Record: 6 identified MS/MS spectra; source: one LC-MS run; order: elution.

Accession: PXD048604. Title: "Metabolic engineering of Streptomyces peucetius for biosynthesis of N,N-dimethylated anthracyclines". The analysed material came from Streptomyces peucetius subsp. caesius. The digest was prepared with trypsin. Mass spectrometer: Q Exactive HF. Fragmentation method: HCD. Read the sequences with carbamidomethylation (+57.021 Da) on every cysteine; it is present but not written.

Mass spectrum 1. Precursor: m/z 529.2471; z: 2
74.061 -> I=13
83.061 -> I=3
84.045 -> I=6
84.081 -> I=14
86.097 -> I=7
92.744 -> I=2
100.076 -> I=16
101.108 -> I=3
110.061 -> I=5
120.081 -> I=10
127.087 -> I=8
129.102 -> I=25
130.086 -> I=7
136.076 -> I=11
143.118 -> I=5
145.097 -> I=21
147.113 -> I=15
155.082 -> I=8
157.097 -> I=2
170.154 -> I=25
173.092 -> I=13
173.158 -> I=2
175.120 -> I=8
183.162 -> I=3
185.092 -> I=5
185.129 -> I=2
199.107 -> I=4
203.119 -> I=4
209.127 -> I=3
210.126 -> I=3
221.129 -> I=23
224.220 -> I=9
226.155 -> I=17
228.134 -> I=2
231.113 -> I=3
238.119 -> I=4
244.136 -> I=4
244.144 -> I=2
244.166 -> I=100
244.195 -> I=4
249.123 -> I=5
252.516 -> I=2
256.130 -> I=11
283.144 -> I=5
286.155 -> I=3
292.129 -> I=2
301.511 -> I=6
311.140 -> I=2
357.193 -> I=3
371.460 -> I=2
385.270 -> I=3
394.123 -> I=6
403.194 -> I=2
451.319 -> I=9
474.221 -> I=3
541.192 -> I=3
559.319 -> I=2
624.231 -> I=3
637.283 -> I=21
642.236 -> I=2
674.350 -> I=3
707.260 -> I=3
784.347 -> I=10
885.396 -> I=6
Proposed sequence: ATTFYDDPK (prob. 99%)
Calculated monoisotopic mass: 1056.4764 Da | Matched intensity: 67% | Bonds covered: 6 of 8 | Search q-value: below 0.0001 | Neutral mass: 1056.480 Da
Fragment annotation:
74.061 -> I=13 T immonium
83.061 -> I=3 none
84.045 -> I=6 none
84.081 -> I=14 K-NH3 immonium
86.097 -> I=7 none
92.744 -> I=2 none
100.076 -> I=16 none
101.108 -> I=3 K immonium
110.061 -> I=5 none
120.081 -> I=10 F immonium
127.087 -> I=8 none
129.102 -> I=25 y1-H2O
130.086 -> I=7 y1-NH3
136.076 -> I=11 Y immonium
143.118 -> I=5 none
145.097 -> I=21 a2
147.113 -> I=15 y1
155.082 -> I=8 b2-H2O
157.097 -> I=2 none
170.154 -> I=25 none
173.092 -> I=13 b2
173.158 -> I=2 none
175.120 -> I=8 none
183.162 -> I=3 none
185.092 -> I=5 none
185.129 -> I=2 none
199.107 -> I=4 none
203.119 -> I=4 none
209.127 -> I=3 none
210.126 -> I=3 none
221.129 -> I=23 internal TF-CO
224.220 -> I=9 none
226.155 -> I=17 y2-H2O
228.134 -> I=2 none
231.113 -> I=3 internal TF-H2O
238.119 -> I=4 none
244.136 -> I=4 none
244.144 -> I=2 none
244.166 -> I=100 y2
244.195 -> I=4 none
249.123 -> I=5 internal TF
252.516 -> I=2 none
256.130 -> I=11 b3-H2O
283.144 -> I=5 internal FY-CO
286.155 -> I=3 none
292.129 -> I=2 none
301.511 -> I=6 none
311.140 -> I=2 internal FY
357.193 -> I=3 none
371.460 -> I=2 none
385.270 -> I=3 none
394.123 -> I=6 internal YDD
403.194 -> I=2 b4-H2O
451.319 -> I=9 none
474.221 -> I=3 y4
541.192 -> I=3 internal FYDD
559.319 -> I=2 none
624.231 -> I=3 none
637.283 -> I=21 y5
642.236 -> I=2 none
674.350 -> I=3 none
707.260 -> I=3 none
784.347 -> I=10 y6
885.396 -> I=6 y7

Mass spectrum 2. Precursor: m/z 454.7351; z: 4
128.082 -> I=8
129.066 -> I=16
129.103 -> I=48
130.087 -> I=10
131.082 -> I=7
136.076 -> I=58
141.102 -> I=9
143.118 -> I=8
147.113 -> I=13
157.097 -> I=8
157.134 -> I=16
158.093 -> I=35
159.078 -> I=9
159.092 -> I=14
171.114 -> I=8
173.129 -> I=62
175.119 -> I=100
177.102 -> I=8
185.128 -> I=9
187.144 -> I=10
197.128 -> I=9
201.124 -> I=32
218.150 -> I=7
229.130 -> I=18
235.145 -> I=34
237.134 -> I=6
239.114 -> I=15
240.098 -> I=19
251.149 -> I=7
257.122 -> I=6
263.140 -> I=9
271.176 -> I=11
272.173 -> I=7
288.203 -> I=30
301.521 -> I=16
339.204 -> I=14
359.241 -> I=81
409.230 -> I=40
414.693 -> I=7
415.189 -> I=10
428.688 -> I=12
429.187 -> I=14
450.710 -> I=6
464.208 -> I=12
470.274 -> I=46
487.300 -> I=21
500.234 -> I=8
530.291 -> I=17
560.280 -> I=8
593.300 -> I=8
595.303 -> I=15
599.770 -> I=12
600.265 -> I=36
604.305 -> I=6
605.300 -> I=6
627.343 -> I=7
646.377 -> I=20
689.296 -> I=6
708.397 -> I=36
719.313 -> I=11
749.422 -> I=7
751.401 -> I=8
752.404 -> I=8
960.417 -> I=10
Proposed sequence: QQVDEHHAVGDLQALR (prob. 90%)
Calculated monoisotopic mass: 1814.9024 Da | Matched intensity: 48% | Bonds covered: 6 of 15 | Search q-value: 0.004 | Neutral mass: 1814.911 Da
Fragment annotation:
128.082 -> I=8 none
129.066 -> I=16 none
129.103 -> I=48 internal VG-CO
130.087 -> I=10 none
131.082 -> I=7 none
136.076 -> I=58 none
141.102 -> I=9 none
143.118 -> I=8 internal AV-CO
147.113 -> I=13 none
157.097 -> I=8 internal VG
157.134 -> I=16 internal AL-CO
158.093 -> I=35 y1-NH3
159.078 -> I=9 none
159.092 -> I=14 none
171.114 -> I=8 internal AV
173.129 -> I=62 none
175.119 -> I=100 y1
177.102 -> I=8 none
185.128 -> I=9 internal AL
187.144 -> I=10 none
197.128 -> I=9 none
201.124 -> I=32 none
218.150 -> I=7 none
229.130 -> I=18 a2
235.145 -> I=34 none
237.134 -> I=6 none
239.114 -> I=15 b2-H2O
240.098 -> I=19 b2-NH3
251.149 -> I=7 none
257.122 -> I=6 b2
263.140 -> I=9 none
271.176 -> I=11 y2-NH3
272.173 -> I=7 none
288.203 -> I=30 y2
301.521 -> I=16 none
339.204 -> I=14 none
359.241 -> I=81 y3
409.230 -> I=40 none
414.693 -> I=7 none
415.189 -> I=10 none
428.688 -> I=12 b7-H2O^2+
429.187 -> I=14 none
450.710 -> I=6 none
464.208 -> I=12 b8-H2O^2+
470.274 -> I=46 y4-NH3
487.300 -> I=21 y4
500.234 -> I=8 none
530.291 -> I=17 none
560.280 -> I=8 none
593.300 -> I=8 none
595.303 -> I=15 none
599.770 -> I=12 b11-H2O^2+
600.265 -> I=36 b5
604.305 -> I=6 none
605.300 -> I=6 none
627.343 -> I=7 none
646.377 -> I=20 none
689.296 -> I=6 none
708.397 -> I=36 none
719.313 -> I=11 b6-H2O
749.422 -> I=7 none
751.401 -> I=8 none
752.404 -> I=8 none
960.417 -> I=10 none

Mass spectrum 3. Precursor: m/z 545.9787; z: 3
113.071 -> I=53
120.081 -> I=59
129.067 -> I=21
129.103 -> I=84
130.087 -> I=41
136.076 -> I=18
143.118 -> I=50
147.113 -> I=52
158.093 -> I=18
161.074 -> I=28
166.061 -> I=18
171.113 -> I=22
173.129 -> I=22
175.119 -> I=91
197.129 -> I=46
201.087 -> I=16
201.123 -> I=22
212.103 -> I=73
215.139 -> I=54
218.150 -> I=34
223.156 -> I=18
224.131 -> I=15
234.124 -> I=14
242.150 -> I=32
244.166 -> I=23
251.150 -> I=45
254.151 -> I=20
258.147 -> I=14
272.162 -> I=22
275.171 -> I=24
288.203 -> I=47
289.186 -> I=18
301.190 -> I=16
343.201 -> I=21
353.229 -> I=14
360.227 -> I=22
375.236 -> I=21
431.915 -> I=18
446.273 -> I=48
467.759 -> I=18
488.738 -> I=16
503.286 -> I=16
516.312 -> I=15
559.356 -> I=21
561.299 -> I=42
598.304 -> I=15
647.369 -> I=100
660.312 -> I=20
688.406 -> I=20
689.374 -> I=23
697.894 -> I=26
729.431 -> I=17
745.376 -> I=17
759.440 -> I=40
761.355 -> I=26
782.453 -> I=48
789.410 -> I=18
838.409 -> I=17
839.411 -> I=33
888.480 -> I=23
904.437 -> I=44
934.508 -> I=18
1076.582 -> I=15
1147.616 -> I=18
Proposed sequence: AGLTPVRPGQVAEAAAK (prob. 90%)
Calculated monoisotopic mass: 1634.9104 Da | Matched intensity: 28% | Bonds covered: 7 of 16 | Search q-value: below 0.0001 | Neutral mass: 1634.914 Da
Fragment annotation:
113.071 -> I=53 none
120.081 -> I=59 none
129.067 -> I=21 b2
129.103 -> I=84 y1-H2O
130.087 -> I=41 y1-NH3
136.076 -> I=18 none
143.118 -> I=50 none
147.113 -> I=52 y1
158.093 -> I=18 none
161.074 -> I=28 none
166.061 -> I=18 none
171.113 -> I=22 none
173.129 -> I=22 none
175.119 -> I=91 none
197.129 -> I=46 none
201.087 -> I=16 none
201.123 -> I=22 y2-NH3
212.103 -> I=73 none
215.139 -> I=54 none
218.150 -> I=34 y2
223.156 -> I=18 none
224.131 -> I=15 none
234.124 -> I=14 none
242.150 -> I=32 b3
244.166 -> I=23 none
251.150 -> I=45 none
254.151 -> I=20 none
258.147 -> I=14 none
272.162 -> I=22 y3-NH3
275.171 -> I=24 none
288.203 -> I=47 none
289.186 -> I=18 y3
301.190 -> I=16 none
343.201 -> I=21 b4
353.229 -> I=14 internal PVR
360.227 -> I=22 y4
375.236 -> I=21 none
431.915 -> I=18 none
446.273 -> I=48 none
467.759 -> I=18 none
488.738 -> I=16 none
503.286 -> I=16 none
516.312 -> I=15 none
559.356 -> I=21 none
561.299 -> I=42 none
598.304 -> I=15 none
647.369 -> I=100 y13^2+
660.312 -> I=20 none
688.406 -> I=20 none
689.374 -> I=23 y14-NH3^2+
697.894 -> I=26 y14^2+
729.431 -> I=17 none
745.376 -> I=17 none
759.440 -> I=40 none
761.355 -> I=26 none
782.453 -> I=48 none
789.410 -> I=18 none
838.409 -> I=17 none
839.411 -> I=33 none
888.480 -> I=23 none
904.437 -> I=44 none
934.508 -> I=18 none
1076.582 -> I=15 none
1147.616 -> I=18 none

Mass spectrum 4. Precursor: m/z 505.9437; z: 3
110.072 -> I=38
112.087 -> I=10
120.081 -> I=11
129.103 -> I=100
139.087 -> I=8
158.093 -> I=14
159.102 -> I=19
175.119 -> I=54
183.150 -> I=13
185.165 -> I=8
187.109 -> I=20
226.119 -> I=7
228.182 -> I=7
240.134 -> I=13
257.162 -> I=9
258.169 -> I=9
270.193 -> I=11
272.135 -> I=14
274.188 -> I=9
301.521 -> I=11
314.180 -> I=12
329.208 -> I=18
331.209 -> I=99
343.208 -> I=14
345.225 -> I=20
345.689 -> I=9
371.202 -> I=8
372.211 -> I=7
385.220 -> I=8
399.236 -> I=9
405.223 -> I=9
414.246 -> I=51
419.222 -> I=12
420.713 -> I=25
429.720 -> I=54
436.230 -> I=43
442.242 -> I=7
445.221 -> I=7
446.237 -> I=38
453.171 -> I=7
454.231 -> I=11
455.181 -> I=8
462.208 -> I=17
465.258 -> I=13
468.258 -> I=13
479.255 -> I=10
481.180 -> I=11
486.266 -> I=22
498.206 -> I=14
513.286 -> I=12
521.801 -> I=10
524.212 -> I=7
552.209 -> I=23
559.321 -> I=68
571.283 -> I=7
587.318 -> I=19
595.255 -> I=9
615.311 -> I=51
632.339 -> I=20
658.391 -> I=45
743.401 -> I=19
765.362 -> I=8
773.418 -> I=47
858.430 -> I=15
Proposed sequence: RDITEKDVLDGVR (prob. 99%)
Calculated monoisotopic mass: 1514.8053 Da | Matched intensity: 50% | Bonds covered: 11 of 12 | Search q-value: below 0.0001 | Neutral mass: 1514.809 Da
Fragment annotation:
110.072 -> I=38 none
112.087 -> I=10 R-NH3 immonium
120.081 -> I=11 none
129.103 -> I=100 none
139.087 -> I=8 none
158.093 -> I=14 y1-NH3
159.102 -> I=19 none
175.119 -> I=54 y1
183.150 -> I=13 none
185.165 -> I=8 none
187.109 -> I=20 none
226.119 -> I=7 none
228.182 -> I=7 none
240.134 -> I=13 none
257.162 -> I=9 y2-NH3
258.169 -> I=9 none
270.193 -> I=11 none
272.135 -> I=14 b2
274.188 -> I=9 y2
301.521 -> I=11 none
314.180 -> I=12 y3-NH3
329.208 -> I=18 none
331.209 -> I=99 y3
343.208 -> I=14 none
345.225 -> I=20 none
345.689 -> I=9 none
371.202 -> I=8 none
372.211 -> I=7 b6^2+
385.220 -> I=8 b3
399.236 -> I=9 none
405.223 -> I=9 none
414.246 -> I=51 none
419.222 -> I=12 none
420.713 -> I=25 b7-H2O^2+
429.720 -> I=54 b7^2+
436.230 -> I=43 none
442.242 -> I=7 none
445.221 -> I=7 none
446.237 -> I=38 y4
453.171 -> I=7 none
454.231 -> I=11 none
455.181 -> I=8 none
462.208 -> I=17 none
465.258 -> I=13 none
468.258 -> I=13 b4-H2O
479.255 -> I=10 b8^2+
481.180 -> I=11 none
486.266 -> I=22 b4
498.206 -> I=14 none
513.286 -> I=12 none
521.801 -> I=10 none
524.212 -> I=7 none
552.209 -> I=23 none
559.321 -> I=68 y5
571.283 -> I=7 none
587.318 -> I=19 a5
595.255 -> I=9 none
615.311 -> I=51 b5
632.339 -> I=20 none
658.391 -> I=45 y6
743.401 -> I=19 b6
765.362 -> I=8 none
773.418 -> I=47 y7
858.430 -> I=15 b7

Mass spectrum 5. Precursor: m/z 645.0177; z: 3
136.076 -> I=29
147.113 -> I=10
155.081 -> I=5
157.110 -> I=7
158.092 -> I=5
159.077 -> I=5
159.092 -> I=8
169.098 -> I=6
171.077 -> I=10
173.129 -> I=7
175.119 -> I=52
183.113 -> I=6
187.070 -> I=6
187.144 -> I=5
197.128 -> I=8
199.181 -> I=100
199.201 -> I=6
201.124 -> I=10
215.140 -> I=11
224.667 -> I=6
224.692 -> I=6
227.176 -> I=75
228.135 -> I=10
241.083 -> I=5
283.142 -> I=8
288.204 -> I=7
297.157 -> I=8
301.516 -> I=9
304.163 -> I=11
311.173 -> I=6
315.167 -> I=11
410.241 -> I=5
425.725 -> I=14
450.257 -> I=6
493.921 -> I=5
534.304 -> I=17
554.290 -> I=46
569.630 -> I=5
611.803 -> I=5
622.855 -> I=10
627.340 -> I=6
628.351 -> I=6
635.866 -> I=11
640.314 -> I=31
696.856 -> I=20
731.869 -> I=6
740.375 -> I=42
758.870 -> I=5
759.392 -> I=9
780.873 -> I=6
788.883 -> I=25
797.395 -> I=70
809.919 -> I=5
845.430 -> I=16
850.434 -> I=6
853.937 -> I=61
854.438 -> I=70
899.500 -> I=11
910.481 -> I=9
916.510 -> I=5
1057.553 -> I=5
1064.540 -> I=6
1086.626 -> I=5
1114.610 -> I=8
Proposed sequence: ILLNSLGDKECRPVYR (prob. 99%)
Calculated monoisotopic mass: 1932.0251 Da | Matched intensity: 75% | Bonds covered: 11 of 15 | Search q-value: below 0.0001 | Neutral mass: 1932.031 Da
Fragment annotation:
136.076 -> I=29 Y immonium
147.113 -> I=10 none
155.081 -> I=5 none
157.110 -> I=7 y1-H2O
158.092 -> I=5 y1-NH3
159.077 -> I=5 none
159.092 -> I=8 none
169.098 -> I=6 none
171.077 -> I=10 none
173.129 -> I=7 internal SL-CO
175.119 -> I=52 y1
183.113 -> I=6 internal SL-H2O
187.070 -> I=6 none
187.144 -> I=5 none
197.128 -> I=8 internal PV
199.181 -> I=100 a2
199.201 -> I=6 none
201.124 -> I=10 internal SL
215.140 -> I=11 none
224.667 -> I=6 none
224.692 -> I=6 none
227.176 -> I=75 b2
228.135 -> I=10 internal LN
241.083 -> I=5 none
283.142 -> I=8 none
288.204 -> I=7 none
297.157 -> I=8 internal LNS-H2O
301.516 -> I=9 none
304.163 -> I=11 none
311.173 -> I=6 none
315.167 -> I=11 internal LNS
410.241 -> I=5 none
425.725 -> I=14 y6^2+
450.257 -> I=6 none
493.921 -> I=5 none
534.304 -> I=17 y4
554.290 -> I=46 y8^2+
569.630 -> I=5 y14^3+
611.803 -> I=5 y9^2+
622.855 -> I=10 none
627.340 -> I=6 none
628.351 -> I=6 none
635.866 -> I=11 none
640.314 -> I=31 y10^2+
696.856 -> I=20 y11^2+
731.869 -> I=6 none
740.375 -> I=42 y12^2+
758.870 -> I=5 none
759.392 -> I=9 none
780.873 -> I=6 none
788.883 -> I=25 y13-NH3^2+
797.395 -> I=70 y13^2+
809.919 -> I=5 none
845.430 -> I=16 y14-NH3^2+
850.434 -> I=6 y6
853.937 -> I=61 y14^2+
854.438 -> I=70 y14^2+ iso1
899.500 -> I=11 none
910.481 -> I=9 y15^2+
916.510 -> I=5 none
1057.553 -> I=5 none
1064.540 -> I=6 none
1086.626 -> I=5 none
1114.610 -> I=8 none

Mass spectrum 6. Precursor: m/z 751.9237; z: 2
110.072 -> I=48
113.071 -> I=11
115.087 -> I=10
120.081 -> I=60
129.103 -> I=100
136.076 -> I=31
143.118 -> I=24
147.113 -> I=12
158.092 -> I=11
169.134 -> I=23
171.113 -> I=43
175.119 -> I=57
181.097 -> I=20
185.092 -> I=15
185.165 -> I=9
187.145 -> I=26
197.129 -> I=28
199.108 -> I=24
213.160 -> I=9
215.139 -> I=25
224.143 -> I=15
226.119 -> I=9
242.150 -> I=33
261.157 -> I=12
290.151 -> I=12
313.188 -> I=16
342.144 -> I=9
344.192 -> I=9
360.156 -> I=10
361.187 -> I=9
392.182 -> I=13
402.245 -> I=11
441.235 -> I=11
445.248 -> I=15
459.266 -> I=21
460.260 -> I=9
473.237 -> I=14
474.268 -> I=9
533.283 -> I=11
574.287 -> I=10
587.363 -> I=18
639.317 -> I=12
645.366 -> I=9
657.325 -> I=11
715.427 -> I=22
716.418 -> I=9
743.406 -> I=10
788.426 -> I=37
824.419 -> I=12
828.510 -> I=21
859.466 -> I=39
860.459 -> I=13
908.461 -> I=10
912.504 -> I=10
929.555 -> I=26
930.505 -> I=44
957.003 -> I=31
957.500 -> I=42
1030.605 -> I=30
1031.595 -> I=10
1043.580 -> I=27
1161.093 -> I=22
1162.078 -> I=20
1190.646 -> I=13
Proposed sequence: AVAAFLAAGTVEVQR (prob. 99%)
Calculated monoisotopic mass: 1501.8253 Da | Matched intensity: 37% | Bonds covered: 9 of 14 | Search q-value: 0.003 | Neutral mass: 1501.833 Da
Fragment annotation:
110.072 -> I=48 none
113.071 -> I=11 none
115.087 -> I=10 none
120.081 -> I=60 F immonium
129.103 -> I=100 none
136.076 -> I=31 none
143.118 -> I=24 a2
147.113 -> I=12 none
158.092 -> I=11 y1-NH3
169.134 -> I=23 none
171.113 -> I=43 b2
175.119 -> I=57 y1
181.097 -> I=20 none
185.092 -> I=15 none
185.165 -> I=9 none
187.145 -> I=26 none
197.129 -> I=28 none
199.108 -> I=24 none
213.160 -> I=9 none
215.139 -> I=25 none
224.143 -> I=15 b3-H2O
226.119 -> I=9 none
242.150 -> I=33 b3
261.157 -> I=12 none
290.151 -> I=12 internal AAF
313.188 -> I=16 b4
342.144 -> I=9 none
344.192 -> I=9 none
360.156 -> I=10 none
361.187 -> I=9 none
392.182 -> I=13 none
402.245 -> I=11 y3
441.235 -> I=11 none
445.248 -> I=15 none
459.266 -> I=21 none
460.260 -> I=9 b5
473.237 -> I=14 none
474.268 -> I=9 none
533.283 -> I=11 none
574.287 -> I=10 none
587.363 -> I=18 none
639.317 -> I=12 none
645.366 -> I=9 none
657.325 -> I=11 none
715.427 -> I=22 b8
716.418 -> I=9 none
743.406 -> I=10 p-NH3^2+
788.426 -> I=37 y7
824.419 -> I=12 none
828.510 -> I=21 none
859.466 -> I=39 y8
860.459 -> I=13 none
908.461 -> I=10 none
912.504 -> I=10 y9-H2O
929.555 -> I=26 none
930.505 -> I=44 y9
957.003 -> I=31 none
957.500 -> I=42 none
1030.605 -> I=30 none
1031.595 -> I=10 none
1043.580 -> I=27 y10
1161.093 -> I=22 none
1162.078 -> I=20 none
1190.646 -> I=13 y11